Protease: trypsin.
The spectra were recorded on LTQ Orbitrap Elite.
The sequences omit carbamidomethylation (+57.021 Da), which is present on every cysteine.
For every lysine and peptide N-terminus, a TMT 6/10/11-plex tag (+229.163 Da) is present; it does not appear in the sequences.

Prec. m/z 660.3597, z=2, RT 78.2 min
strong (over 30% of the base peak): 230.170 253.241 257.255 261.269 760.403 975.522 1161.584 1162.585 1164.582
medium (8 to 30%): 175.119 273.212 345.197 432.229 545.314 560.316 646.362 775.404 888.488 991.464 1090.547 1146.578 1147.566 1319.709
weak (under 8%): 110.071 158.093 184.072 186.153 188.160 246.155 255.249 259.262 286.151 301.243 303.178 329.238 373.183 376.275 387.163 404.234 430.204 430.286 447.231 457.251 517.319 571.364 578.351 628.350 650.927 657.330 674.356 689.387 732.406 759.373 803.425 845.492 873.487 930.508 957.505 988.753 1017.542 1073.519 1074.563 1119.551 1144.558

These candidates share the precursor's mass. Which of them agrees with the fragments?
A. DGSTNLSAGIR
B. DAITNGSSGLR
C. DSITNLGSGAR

C fits best. Number of matched b and y ions: 3 for A, 3 for B and 18 for C.

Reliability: 0.99
Matched peaks: 175.119 y1+ | 246.155 y2+ | 303.178 y3+ | 447.231 y5+ | 560.316 y6+ | 674.356 y7+ | 775.404 y8+ | 888.488 y9+ | 975.522 y10+ | 345.197 b1+ | 432.229 b2+ | 545.314 b3+ | 646.362 b4+ | 760.403 b5+ | 873.487 b6+ | 930.508 b7+ | 1017.542 b8+ | 1074.563 b9+ | 158.093 y1-NH3+ | 286.151 y3-NH3+ | 373.183 y4-NH3+ | 430.204 y5-NH3+ | 657.330 y7-NH3+ | 957.505 y10-H2O+ | 628.350 b4-H2O+ | 404.234 a2+ | 517.319 a3+ | 732.406 a5+ | 845.492 a6+ | 1319.709 precursor+ | 230.170 intact tag
Another precursor seems to contribute: VTMQNLNDR, 2+, precursor 660.35. Ions: 430.286 b2+ | 689.387 b4+ | 759.373 y6+ | 803.425 b5+ | 991.464 y8+